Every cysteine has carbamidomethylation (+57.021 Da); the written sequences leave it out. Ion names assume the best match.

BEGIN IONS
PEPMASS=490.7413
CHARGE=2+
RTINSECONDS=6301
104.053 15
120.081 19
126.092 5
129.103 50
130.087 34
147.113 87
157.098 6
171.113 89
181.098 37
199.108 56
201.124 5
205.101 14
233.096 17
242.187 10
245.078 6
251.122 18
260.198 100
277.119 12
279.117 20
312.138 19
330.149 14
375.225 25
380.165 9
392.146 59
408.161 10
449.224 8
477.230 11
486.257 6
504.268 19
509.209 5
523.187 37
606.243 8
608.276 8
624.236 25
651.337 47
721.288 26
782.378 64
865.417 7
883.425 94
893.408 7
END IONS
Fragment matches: 147.113 is y1; 260.198 is y2; 375.225 is y3; 504.268 is y4; 651.337 is y5; 782.378 is y6; 883.425 is y7; 199.108 is b2; 330.149 is b3; 721.288 is b6; 129.103 is y1-H2O; 130.087 is y1-NH3; 242.187 is y2-H2O; 486.257 is y4-H2O; 865.417 is y7-H2O; 181.098 is b2-H2O; 312.138 is b3-H2O; 171.113 is a2; 205.101 is int. TM-CO; 233.096 is int. TM; 245.078 is int. ED; 251.122 is int. MF-CO; 277.119 is int. FE; 279.117 is int. MF; 380.165 is int. TMF; 392.146 is int. FED; 408.161 is int. MFE; 509.209 is int. TMFE; 523.187 is int. MFED; 104.053 is M immonium; 120.081 is F immonium
Likeliest peptide: PTMFEDIK (high)
Theoretical neutral mass: 979.4685 Da
Share of listed intensity explained: 93%
Bond coverage: 7 of 7
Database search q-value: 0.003
Precursor neutral mass: 979.468 Da
Peptide ends: one end was not made by the enzyme
Stretches of unproven order: none

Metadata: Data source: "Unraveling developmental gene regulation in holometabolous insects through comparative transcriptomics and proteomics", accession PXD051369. In terms of species, the sample is from Bombyx mori. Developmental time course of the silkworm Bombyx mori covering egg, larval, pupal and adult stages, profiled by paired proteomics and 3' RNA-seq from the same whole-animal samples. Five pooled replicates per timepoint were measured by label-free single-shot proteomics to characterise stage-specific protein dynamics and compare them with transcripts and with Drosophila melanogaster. Proteolytic enzyme: trypsin. Acquired on Orbitrap Exploris 480 with HCD.